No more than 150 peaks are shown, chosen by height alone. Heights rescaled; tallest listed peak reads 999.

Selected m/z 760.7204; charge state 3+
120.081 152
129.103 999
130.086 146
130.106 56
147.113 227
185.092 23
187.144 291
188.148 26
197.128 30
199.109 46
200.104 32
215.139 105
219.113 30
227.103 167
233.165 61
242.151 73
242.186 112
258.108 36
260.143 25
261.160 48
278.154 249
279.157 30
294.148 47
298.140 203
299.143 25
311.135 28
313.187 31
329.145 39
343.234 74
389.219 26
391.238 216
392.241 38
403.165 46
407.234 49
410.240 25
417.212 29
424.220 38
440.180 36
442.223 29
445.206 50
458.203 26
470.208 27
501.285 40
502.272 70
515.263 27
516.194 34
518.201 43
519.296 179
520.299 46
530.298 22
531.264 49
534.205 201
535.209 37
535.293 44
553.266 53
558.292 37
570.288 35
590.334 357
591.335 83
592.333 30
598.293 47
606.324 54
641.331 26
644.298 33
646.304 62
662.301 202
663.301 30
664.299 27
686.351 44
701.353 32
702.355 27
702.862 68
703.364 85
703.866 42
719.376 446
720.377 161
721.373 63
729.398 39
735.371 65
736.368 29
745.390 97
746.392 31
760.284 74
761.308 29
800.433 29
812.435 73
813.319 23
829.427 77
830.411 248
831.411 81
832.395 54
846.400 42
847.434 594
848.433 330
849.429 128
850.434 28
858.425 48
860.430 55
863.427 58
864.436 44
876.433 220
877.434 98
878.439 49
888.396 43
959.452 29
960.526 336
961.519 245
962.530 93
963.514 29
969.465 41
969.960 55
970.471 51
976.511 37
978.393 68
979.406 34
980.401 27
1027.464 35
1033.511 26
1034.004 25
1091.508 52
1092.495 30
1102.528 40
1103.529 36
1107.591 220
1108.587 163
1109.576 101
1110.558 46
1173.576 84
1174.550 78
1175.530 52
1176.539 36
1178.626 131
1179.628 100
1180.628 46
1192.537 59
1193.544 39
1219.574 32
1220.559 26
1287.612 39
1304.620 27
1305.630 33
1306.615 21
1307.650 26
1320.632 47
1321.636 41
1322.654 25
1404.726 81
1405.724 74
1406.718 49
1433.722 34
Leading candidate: TLKPGTM(ox)MPEAFLQEAQIMK, tentative, 60%; else TLKPGTMM(ox)PEAFLQEAQIMK, speculative, 35%
These differ only in where the modification sits.
Protein match: Tyrosine-protein kinase Yes (YES1, P07947)
Marked peaks (top candidate): y1 (147.113), y2 (278.154), y3 (391.238), y4 (519.296), y5 (590.334), y6 (719.376), y7 (847.434), y7 2+ (424.220), y8 (960.526), y9 (1107.591), y10 (1178.626), y12 (1404.726), y12 2+ (702.862), y17 2+ (969.465), y18 2+ (1033.511), b2 (215.139), b3 (343.234), b7 (745.390), b8 (876.433), b10 (1102.528), b11 (1173.576), b12 (1320.632), b13 (1433.722), y1-H2O (129.103), y1-NH3 (130.086), y2-H2O (260.143), y4-H2O (501.285), y4-NH3 (502.272), y7-H2O (829.427), y7-NH3 (830.411), b2-H2O (197.128), b8-CH4SO (812.435), b8-H2O (858.425), a2 (187.144), a8 (848.433), a13 (1405.724), int(PE-CO) (199.109), int(AQ) (200.104), int(AF) (219.113), int(PE) (227.103), int(FL-CO) (233.165), int(LQ) (242.151), int(LK) (242.186), int(QE) (258.108), int(FL) (261.160), int(PEA) (298.140), int(QEA-H2O) (311.135), int(AQI) (313.187), int(QEA) (329.145), int(FLQ) (389.219), int(PGTM(ox)) (403.165), int(PEAF) (445.206), int(PGTM(ox)M) (534.205), int(PEAFL) (558.292), int(PEAFLQ) (686.351), Imm-F (120.081), y1-H2O isotope (130.106), a2 isotope (188.148), y2 isotope (279.157), int(PEA) isotope (299.143), y3 isotope (392.241), y4 isotope (520.299), int(PGTM(ox)M) isotope (535.209), y5 isotope (591.335), y12 2+ isotope (703.364), y12 2+ 2nd isotope (703.866), y6 isotope (720.377), b7 isotope (746.392), y7-NH3 isotope (831.411), b8 isotope (877.434), b8 2nd isotope (878.439), y17 2+ isotope (969.960), y18 2+ isotope (1034.004), b10 isotope (1103.529), y9 isotope (1108.587), y10 isotope (1179.628), y10 2nd isotope (1180.628), b12 isotope (1321.636), a13 isotope (1406.718)

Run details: The sample derives from Homo sapiens. Proteins were proteolysed with trypsin. Fragmentation was carried out by HCD.